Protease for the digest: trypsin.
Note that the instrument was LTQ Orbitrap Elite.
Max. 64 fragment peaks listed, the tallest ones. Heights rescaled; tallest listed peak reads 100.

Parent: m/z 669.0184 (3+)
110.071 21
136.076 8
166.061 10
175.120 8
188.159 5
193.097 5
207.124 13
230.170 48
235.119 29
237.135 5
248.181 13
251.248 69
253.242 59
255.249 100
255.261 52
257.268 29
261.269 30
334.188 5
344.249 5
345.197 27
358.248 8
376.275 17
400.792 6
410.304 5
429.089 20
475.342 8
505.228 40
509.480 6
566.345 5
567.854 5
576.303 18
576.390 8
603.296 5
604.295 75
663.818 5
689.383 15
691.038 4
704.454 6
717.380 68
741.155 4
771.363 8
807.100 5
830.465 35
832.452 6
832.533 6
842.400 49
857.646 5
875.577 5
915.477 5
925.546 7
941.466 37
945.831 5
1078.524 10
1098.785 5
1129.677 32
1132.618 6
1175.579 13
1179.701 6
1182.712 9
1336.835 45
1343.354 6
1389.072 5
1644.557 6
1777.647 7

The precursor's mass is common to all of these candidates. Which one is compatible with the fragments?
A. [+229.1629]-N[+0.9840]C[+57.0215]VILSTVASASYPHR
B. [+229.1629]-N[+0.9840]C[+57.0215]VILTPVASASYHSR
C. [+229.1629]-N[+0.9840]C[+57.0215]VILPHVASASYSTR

Option C, [+229.1629]-N[+0.9840]C[+57.0215]VILPHVASASYSTR. The counts of b and y ions that match are 7 for A, 7 for B and 11 for C.

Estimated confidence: very strong
What each peak is: 110.071 = immonium H, 136.076 = immonium Y, 175.120 = y1, 230.170 = intact tag, 334.188 = internal-PHV, 345.197 = b1, 505.228 = b2, 576.303 = a3, 604.295 = b3, 689.383 = a4, 717.380 = b4, 771.363 = y7, 830.465 = b5, 842.400 = y8, 941.466 = y9, 1078.524 = y10, 1175.579 = y11